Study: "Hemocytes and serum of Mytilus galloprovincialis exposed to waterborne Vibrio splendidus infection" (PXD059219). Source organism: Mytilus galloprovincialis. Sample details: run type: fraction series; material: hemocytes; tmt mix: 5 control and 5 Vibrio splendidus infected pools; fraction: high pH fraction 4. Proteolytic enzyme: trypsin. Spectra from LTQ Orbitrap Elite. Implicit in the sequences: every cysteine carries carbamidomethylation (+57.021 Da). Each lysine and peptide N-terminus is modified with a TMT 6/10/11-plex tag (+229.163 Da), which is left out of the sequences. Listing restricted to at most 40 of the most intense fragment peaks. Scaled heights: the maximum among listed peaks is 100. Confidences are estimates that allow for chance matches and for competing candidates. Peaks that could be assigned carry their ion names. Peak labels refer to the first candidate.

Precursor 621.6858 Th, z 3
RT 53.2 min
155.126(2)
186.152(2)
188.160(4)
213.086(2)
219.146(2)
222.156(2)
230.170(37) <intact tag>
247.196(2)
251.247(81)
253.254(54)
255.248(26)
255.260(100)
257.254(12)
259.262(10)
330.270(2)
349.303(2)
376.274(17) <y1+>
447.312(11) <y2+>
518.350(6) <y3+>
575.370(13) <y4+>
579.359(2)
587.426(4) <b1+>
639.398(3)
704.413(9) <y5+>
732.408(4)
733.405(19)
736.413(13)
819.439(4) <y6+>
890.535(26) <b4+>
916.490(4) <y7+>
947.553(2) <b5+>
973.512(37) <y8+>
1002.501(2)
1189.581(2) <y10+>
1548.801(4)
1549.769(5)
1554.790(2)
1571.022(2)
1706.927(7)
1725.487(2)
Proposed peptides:
* KSTN(+0.98)GPDEGAAK - high
PTMs: deamidation on N4; Share of listed intensity explained: 32%; From protein: Chromobox protein 1 (MGAL_10B053858, A0A8B6FS49); Position in protein: 27-38; Species: Mytilus galloprovincialis; Precursor neutral mass: 1862.036 Da; Residues whose order the peaks leave open: T3-N4